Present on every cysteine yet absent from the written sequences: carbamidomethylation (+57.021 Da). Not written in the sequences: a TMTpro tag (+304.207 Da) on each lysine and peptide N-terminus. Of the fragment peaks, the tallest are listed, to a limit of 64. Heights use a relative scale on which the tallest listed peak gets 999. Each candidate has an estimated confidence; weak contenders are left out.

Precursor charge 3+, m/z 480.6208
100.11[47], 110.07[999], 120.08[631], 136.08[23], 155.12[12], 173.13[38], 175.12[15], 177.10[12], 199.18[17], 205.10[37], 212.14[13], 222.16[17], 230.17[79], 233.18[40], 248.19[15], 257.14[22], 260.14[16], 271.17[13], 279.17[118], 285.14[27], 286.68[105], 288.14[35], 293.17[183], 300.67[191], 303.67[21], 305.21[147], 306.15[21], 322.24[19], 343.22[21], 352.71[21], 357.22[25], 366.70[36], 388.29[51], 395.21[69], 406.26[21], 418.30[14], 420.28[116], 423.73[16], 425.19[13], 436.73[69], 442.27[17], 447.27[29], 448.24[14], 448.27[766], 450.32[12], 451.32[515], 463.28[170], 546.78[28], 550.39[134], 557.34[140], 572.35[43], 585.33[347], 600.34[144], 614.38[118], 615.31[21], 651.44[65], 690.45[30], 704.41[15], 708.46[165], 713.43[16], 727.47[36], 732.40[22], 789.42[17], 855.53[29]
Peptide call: E[+14.0157]HFGTVK
Confidence in the match: 90%
Lower-ranked matches: none
Matched intensity: 74% | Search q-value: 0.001 | Taxon: Homo sapiens | Precursor neutral mass: 1438.841 Da | Stretches of unproven order: none
Interpreted peaks:
immonium H 110.07
immonium F 120.08
internal-FG-28 177.10
internal-FG 205.10
internal-HF-28 257.14
internal-HF 285.14
internal-FGT-18 288.14
b2(2+) 293.17
tag ion 305.21
internal-FGT 306.15
b3(2+) 366.70
b4(2+) 395.21
a1 420.28
b5-18(2+) 436.73
b1 448.27
y1 451.32
y2 550.39
a2 557.34
b2 585.33
y3 651.44
y4-18 690.45
a3 704.41
y4 708.46
b3 732.40
b4 789.42
y5 855.53

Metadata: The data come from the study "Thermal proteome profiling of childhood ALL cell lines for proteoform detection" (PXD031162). This one is from Homo sapiens. The sample: material: cells; health: childhood B cell precursor acute lymphoblastic leukemia; extract: soluble protein after heat treatment; fraction: 56. Cleaved with trypsin. Note that the data were acquired on Q Exactive HF with HCD fragmentation.